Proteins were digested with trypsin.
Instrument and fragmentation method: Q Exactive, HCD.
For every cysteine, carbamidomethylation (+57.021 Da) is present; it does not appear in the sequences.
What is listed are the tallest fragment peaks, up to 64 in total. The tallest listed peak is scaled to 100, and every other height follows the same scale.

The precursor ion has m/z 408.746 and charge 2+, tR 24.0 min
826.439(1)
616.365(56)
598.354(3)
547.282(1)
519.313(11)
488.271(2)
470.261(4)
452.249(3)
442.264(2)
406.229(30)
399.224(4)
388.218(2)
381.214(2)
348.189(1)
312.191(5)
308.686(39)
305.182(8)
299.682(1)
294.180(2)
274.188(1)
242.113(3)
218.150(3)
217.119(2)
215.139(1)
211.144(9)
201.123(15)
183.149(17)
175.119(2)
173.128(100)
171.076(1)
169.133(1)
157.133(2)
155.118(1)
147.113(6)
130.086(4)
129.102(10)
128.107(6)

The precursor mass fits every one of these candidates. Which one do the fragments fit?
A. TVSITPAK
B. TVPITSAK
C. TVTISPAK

B; TVPITSAK.

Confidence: confident, 99%
Fragment matches: 129.102 = y1-H2O, 130.086 = y1-NH3, 147.113 = y1, 173.128 = a2, 183.149 = int(PI-CO), 201.123 = b2, 211.144 = int(PI), 215.139 = int(IT), 218.150 = y2, 294.180 = int(PIT-H2O), 299.682 = y6-H2O++, 305.182 = y3, 308.686 = y6++, 312.191 = int(PIT), 388.218 = y4-H2O, 399.224 = int(PITS), 406.229 = y4, 470.261 = int(PITSA), 519.313 = y5, 598.354 = y6-H2O, 616.365 = y6